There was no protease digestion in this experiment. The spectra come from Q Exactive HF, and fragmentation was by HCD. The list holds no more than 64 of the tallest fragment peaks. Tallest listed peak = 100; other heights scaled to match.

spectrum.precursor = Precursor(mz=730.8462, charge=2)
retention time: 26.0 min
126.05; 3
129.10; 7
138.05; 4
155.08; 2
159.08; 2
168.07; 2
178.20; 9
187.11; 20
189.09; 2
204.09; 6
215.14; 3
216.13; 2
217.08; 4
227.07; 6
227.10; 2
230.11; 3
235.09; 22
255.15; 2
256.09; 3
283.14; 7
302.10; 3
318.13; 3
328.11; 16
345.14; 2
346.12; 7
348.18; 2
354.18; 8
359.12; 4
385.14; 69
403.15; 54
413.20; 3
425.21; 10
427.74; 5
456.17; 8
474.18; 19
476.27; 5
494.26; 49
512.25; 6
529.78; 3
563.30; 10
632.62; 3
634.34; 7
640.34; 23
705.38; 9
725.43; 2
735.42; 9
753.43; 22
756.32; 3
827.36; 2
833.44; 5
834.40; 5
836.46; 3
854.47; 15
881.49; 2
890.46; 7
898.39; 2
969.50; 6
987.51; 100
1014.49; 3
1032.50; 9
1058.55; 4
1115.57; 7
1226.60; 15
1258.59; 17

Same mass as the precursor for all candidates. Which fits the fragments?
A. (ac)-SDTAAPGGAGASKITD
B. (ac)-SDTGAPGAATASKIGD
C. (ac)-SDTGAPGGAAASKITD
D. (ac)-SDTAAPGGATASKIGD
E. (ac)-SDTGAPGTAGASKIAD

(C)
Ion matches (b and y): 10 for A, 10 for B, 20 for C, 2 for D and 10 for E.

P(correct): 99%
Interpreted peaks: 155.08 [int PG]; 159.08 [int TG]; 215.14 [int IT]; 216.13 [int SK]; 217.08 [a(2)]; 227.07 [b(2)-H2O]; 230.11 [int TGA]; 235.09 [y(2)]; 283.14 [int GAPG]; 318.13 [a(3)]; 328.11 [b(3)-H2O]; 345.14 [int DTGA]; 346.12 [b(3)]; 348.18 [y(3)]; 354.18 [int PGGAA]; 385.14 [b(4)-H2O]; 403.15 [b(4)]; 425.21 [int PGGAAA]; 456.17 [b(5)-H2O]; 474.18 [b(5)]; 476.27 [y(4)]; 494.26 [y(11) 2+]; 529.78 [y(12) 2+]; 563.30 [y(5)]; 634.34 [y(6)]; 705.38 [y(7)]; 756.32 [b(9)]; 827.36 [b(10)]; 833.44 [y(9)]; 890.46 [y(10)]; 898.39 [b(11)]; 969.50 [y(11)-H2O]; 987.51 [y(11)]; 1058.55 [y(12)]; 1115.57 [y(13)]; 1226.60 [b(14)]